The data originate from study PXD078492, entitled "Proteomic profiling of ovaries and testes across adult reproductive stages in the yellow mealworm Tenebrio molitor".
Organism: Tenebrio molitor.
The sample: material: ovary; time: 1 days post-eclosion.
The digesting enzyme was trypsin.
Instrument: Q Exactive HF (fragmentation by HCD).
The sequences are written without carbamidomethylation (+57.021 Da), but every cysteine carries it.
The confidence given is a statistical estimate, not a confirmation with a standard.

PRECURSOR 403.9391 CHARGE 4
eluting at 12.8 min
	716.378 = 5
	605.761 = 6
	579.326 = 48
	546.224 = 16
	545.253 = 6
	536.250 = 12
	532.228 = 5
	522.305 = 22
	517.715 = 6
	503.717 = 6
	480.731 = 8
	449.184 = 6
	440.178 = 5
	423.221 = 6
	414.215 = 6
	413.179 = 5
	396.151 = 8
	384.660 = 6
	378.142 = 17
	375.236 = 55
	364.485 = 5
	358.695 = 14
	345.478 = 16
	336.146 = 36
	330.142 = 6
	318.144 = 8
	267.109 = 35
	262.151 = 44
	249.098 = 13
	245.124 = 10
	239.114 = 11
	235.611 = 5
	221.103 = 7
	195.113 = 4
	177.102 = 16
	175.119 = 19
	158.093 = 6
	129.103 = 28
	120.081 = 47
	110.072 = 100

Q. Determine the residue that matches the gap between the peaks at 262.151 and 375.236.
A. Subtraction gives 113.085, which matches the residue mass of leucine or isoleucine (L/I) (113.084).

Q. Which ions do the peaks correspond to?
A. 110.072: Imm-H | 120.081: Imm-F | 158.093: y1-NH3 | 175.119: y1 | 239.114: a2 | 245.124: y2-NH3 | 249.098: b2-H2O | 262.151: y2 | 267.109: b2 | 318.144: b5-H2O++ | 345.478: b8+++ | 358.695: y6++ | 364.485: b9+++ | 375.236: y3 | 378.142: b3-H2O | 384.660: b6++ | 396.151: b3 | 414.215: y7-H2O++ | 423.221: y7++ | 440.178: b7-H2O++ | 449.184: b7++ | 480.731: y8++ | 517.715: b8++ | 522.305: y4 | 536.250: y9-H2O++ | 545.253: y9++ | 546.224: b9++ | 579.326: y5 | 716.378: y6

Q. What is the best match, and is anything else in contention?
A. HEEKEDEHGFISR
Confidence in the match: secure, 99%
Not ruled out: none close

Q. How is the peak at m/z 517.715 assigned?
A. m/z 517.715 is due to b8++, that is, the first 8 residues (HEEKEDEH), charge 2+.